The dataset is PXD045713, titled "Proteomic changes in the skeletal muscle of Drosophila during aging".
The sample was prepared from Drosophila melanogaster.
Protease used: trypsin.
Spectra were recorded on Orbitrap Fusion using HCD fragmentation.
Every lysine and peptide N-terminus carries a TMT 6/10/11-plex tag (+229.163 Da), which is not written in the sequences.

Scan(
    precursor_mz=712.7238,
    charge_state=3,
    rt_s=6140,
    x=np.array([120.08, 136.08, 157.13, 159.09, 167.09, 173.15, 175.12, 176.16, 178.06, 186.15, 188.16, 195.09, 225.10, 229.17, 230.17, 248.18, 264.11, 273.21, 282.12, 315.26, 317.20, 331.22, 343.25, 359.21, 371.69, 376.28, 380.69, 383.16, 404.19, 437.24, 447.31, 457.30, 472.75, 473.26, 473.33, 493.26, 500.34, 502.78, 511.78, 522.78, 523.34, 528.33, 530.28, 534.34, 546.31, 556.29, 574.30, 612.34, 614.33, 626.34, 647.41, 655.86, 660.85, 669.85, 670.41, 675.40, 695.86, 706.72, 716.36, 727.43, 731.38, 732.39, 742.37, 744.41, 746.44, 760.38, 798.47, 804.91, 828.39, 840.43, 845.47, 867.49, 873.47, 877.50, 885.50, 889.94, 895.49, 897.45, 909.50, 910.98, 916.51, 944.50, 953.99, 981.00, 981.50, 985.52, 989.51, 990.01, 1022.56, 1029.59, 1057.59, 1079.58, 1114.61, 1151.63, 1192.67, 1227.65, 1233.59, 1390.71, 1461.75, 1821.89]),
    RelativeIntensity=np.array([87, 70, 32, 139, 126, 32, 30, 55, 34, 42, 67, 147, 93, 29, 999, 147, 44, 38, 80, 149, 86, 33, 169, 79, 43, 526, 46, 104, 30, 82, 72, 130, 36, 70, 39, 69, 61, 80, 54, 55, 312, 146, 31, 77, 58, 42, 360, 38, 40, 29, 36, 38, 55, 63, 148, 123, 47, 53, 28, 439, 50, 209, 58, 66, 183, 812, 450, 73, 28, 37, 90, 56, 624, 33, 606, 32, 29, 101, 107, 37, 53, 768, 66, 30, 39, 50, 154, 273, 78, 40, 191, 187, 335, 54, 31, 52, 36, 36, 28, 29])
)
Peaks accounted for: 120.08 = imm F; 159.09 = imm W; 167.09 = int GH-CO; 195.09 = int GH; 225.10 = int HS; 230.17 = whole tag; 264.11 = int GHS-H2O; 282.12 = int GHS; 331.22 = a(1); 359.21 = b(1); 376.28 = y(1); 473.26 = b(3); 502.78 = y(7)-H2O++; 511.78 = y(7)++; 523.34 = y(2); 546.31 = a(4); 556.29 = b(4)-H2O; 574.30 = b(4); 626.34 = b(10)++; 660.85 = b(11)-H2O++; 669.85 = b(11)++; 670.41 = y(3); 706.72 = p-H2O+++; 727.43 = y(4); 732.39 = a(5); 742.37 = b(5)-H2O; 760.38 = b(5); 798.47 = y(5); 845.47 = a(6); 867.49 = y(6)-H2O; 873.47 = b(6); 885.50 = y(6); 916.51 = a(7); 944.50 = b(7); 1022.56 = y(7); 1029.59 = a(8); 1057.59 = b(8); 1079.58 = y(8); 1114.61 = b(9); 1192.67 = y(9)
Candidate: EGGTWLAIGHSAGFFK (confidence 99%)
Mods: only the fixed ones | Molecular formula: C95[13C]8H152N22[15N]2O25 | Calculated monoisotopic mass: 2135.1570 Da | Cleavages seen: 14 of 15 | Observed mass: 2135.150 Da